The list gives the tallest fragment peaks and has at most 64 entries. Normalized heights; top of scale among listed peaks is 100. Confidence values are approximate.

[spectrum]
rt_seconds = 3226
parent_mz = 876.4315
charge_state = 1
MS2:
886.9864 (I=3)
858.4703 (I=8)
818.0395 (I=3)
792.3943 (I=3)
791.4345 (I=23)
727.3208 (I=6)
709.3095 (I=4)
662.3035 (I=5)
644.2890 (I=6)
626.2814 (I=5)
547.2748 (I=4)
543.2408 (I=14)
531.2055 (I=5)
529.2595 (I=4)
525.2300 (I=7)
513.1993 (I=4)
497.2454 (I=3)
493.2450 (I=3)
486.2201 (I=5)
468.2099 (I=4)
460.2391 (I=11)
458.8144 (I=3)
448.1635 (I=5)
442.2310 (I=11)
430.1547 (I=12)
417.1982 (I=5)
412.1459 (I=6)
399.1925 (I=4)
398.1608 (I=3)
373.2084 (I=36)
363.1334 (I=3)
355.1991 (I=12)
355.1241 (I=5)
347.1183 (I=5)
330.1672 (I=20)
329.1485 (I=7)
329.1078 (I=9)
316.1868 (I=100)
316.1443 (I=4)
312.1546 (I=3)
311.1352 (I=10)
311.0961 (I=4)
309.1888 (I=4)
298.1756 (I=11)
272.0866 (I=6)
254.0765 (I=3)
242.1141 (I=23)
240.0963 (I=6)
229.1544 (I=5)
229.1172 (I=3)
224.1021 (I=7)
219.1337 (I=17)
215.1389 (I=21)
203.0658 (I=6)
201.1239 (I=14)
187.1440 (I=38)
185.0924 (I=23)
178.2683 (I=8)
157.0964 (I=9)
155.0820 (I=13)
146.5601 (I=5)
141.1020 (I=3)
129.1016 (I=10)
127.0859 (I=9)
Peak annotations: 127.0859 -> internal-GP-CO, 155.0820 -> internal-GP, 157.0964 -> internal-PS-CO, 185.0924 -> internal-PS, 187.1440 -> a2, 201.1239 -> y2-H2O, 203.0658 -> internal-DS, 215.1389 -> b2, 219.1337 -> y2, 224.1021 -> internal-SGP-H2O, 229.1172 -> internal-ID, 242.1141 -> internal-SGP, 298.1756 -> y3-H2O, 316.1868 -> y3, 329.1485 -> internal-SSGP, 330.1672 -> b3, 347.1183 -> internal-DSSG, 355.1991 -> y4-H2O, 373.2084 -> y4, 399.1925 -> b4-H2O, 417.1982 -> b4, 442.2310 -> y5-H2O, 460.2391 -> y5, 486.2201 -> b5-H2O, 529.2595 -> y6-H2O, 543.2408 -> b6-H2O, 547.2748 -> y6, 644.2890 -> y7-H2O, 662.3035 -> y7, 727.3208 -> b8-H2O
Proposed peptides:
1. TIDSSGPSL	99%
PTMs: none; Theoretical neutral mass: 875.4236 Da; From protein: Histone-lysine N-methyltransferase EHMT2 (EHMT2, Q96KQ7); Position in protein: 602-610; Organism: Homo sapiens; Stretches of unproven order: T1-I2, S8-L9

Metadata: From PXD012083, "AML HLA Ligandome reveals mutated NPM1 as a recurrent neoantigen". The sample was sourced from Homo sapiens. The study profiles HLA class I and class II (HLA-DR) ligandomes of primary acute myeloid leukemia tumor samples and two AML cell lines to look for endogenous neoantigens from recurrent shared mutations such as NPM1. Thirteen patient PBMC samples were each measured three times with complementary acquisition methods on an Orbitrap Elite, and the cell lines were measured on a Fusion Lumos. Sample conditions: clinical group: acute myeloid leukemia; extract: HLA-bound peptides (immunoprecipitation). Measurement was carried out with no protease digestion. Peptides were fragmented with HCD.